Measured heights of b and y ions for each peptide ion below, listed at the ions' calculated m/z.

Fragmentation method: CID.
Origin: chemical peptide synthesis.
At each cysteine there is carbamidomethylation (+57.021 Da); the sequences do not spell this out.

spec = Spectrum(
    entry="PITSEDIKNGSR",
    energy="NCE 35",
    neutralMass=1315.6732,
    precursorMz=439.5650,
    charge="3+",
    data=[
    (175.1190,1,"y1"),
    (211.1441,5,"b2"),
    (217.1113,1,"y4(2+)"),
    (262.1510,1,"y2"),
    (281.1588,3,"y5(2+)"),
    (312.1918,2,"b3"),
    (319.1725,2,"y3"),
    (337.7008,57,"y6(2+)"),
    (395.2143,3,"y7(2+)"),
    (399.2238,1,"b4"),
    (433.2154,44,"y4"),
    (459.7356,1,"y8(2+)"),
    (499.7613,1,"b9(2+)"),
    (503.2516,5,"y9(2+)"),
    (528.2664,1,"b5"),
    (528.2720,1,"b10(2+)"),
    (553.7755,100,"y10(2+)"),
    (561.3104,3,"y5"),
    (571.7880,1,"b11(2+)"),
    (610.3175,15,"y11(2+)"),
    (643.2933,20,"b6"),
    (674.3944,1,"y6"),
    (756.3774,1,"b7"),
    (789.4213,1,"y7"),
    (884.4724,1,"b8"),
    (918.4639,1,"y8"),
    (1005.4960,1,"y9")
]
)

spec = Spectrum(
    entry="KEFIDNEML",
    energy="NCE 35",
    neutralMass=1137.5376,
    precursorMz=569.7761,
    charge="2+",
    data=[
    (258.1448,3,"b2"),
    (263.1424,18,"y2"),
    (317.1658,1,"b5(2+)"),
    (374.1872,3,"b6(2+)"),
    (392.1850,4,"y3"),
    (405.2133,12,"b3"),
    (438.7085,35,"b7(2+)"),
    (504.2288,46,"b8(2+)"),
    (506.2279,9,"y4"),
    (518.2973,49,"b4"),
    (621.2549,24,"y5"),
    (633.3243,13,"b5"),
    (734.3389,10,"y6"),
    (747.3672,8,"b6"),
    (876.4098,71,"b7"),
    (881.4073,5,"y7"),
    (1007.4503,100,"b8"),
    (1010.4500,1,"y8")
]
)

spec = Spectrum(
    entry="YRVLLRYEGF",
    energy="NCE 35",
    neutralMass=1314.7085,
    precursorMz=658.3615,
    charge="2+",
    data=[
    (223.1077,6,"y2"),
    (320.1717,16,"b2"),
    (323.2078,1,"b5(2+)"),
    (336.1610,1,"y5(2+)"),
    (352.1503,2,"y3"),
    (392.7030,5,"y6(2+)"),
    (401.2583,30,"b6(2+)"),
    (419.2401,5,"b3"),
    (449.2451,1,"y7(2+)"),
    (482.7900,10,"b7(2+)"),
    (515.2136,6,"y4"),
    (532.3242,12,"b4"),
    (547.3113,100,"b8(2+)"),
    (575.8220,23,"b9(2+)"),
    (576.8298,20,"y9(2+)"),
    (645.4083,16,"b5"),
    (671.3148,14,"y5"),
    (784.3988,42,"y6"),
    (801.5094,3,"b6"),
    (897.4828,26,"y7"),
    (964.5727,1,"b7"),
    (996.5513,49,"y8"),
    (1093.6152,2,"b8"),
    (1150.6367,1,"b9"),
    (1152.6523,1,"y9")
]
)

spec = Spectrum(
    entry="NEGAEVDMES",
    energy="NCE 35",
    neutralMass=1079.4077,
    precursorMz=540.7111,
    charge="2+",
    data=[
    (235.0925,8,"y2"),
    (244.0928,49,"b2"),
    (301.1143,16,"b3"),
    (366.1329,8,"y3"),
    (372.1514,24,"b4"),
    (481.1599,42,"y4"),
    (501.1940,34,"b5"),
    (580.2283,16,"y5"),
    (600.2624,35,"b6"),
    (709.2709,21,"y6"),
    (715.2893,22,"b7"),
    (780.3080,8,"y7"),
    (837.3295,100,"y8"),
    (846.3298,16,"b8"),
    (966.3721,2,"y9"),
    (975.3724,10,"b9")
]
)